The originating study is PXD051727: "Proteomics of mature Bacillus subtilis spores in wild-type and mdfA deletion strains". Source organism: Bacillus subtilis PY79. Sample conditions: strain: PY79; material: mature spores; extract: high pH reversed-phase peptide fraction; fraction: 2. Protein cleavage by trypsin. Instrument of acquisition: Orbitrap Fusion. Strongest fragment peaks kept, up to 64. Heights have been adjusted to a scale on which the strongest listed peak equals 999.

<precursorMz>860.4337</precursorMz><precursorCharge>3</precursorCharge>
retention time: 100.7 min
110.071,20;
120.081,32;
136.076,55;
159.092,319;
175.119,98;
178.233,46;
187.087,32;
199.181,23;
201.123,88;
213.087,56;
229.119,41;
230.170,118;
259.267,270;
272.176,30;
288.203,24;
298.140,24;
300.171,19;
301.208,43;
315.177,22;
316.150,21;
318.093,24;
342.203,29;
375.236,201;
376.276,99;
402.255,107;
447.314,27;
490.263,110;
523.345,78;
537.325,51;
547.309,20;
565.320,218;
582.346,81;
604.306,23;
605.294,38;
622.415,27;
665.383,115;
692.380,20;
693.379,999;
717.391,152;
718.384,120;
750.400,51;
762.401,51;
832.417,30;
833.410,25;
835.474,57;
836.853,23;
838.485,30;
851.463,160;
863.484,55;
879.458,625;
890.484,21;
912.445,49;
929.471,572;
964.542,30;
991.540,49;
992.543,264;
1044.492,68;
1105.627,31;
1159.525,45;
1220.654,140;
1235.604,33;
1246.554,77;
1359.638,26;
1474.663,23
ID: [+229.1629]-ATYQWLIDISDDPDLNDSLR [0.99]
Modified residues: a TMT 6/10/11-plex tag on the N-terminus
Calculated monoisotopic mass: 2578.2754 Da
Error: +1.5 ppm
Assignments: 175.119 -> y1, 288.203 -> y2, 375.236 -> y3, 490.263 -> y4, 604.306 -> y5, 717.391 -> y6, 832.417 -> y7, 929.471 -> y8, 1044.492 -> y9, 1159.525 -> y10, 1246.554 -> y11, 1359.638 -> y12, 1474.663 -> y13, 301.208 -> b1, 402.255 -> b2, 565.320 -> b3, 693.379 -> b4, 879.458 -> b5, 992.543 -> b6, 1105.627 -> b7, 1220.654 -> b8, 912.445 -> y8-NH3, 547.309 -> b3-H2O, 537.325 -> a3, 665.383 -> a4, 851.463 -> a5, 964.542 -> a6, 201.123 -> int. IS, 213.087 -> int. DP, 229.119 -> int. ID, 272.176 -> int. WL-CO, 298.140 -> int. DIS-H2O, 300.171 -> int. WL, 316.150 -> int. DIS, 318.093 -> int. SDD, 342.203 -> int. LID, 136.076 -> imm(Y), 159.092 -> imm(W), 230.170 -> whole tag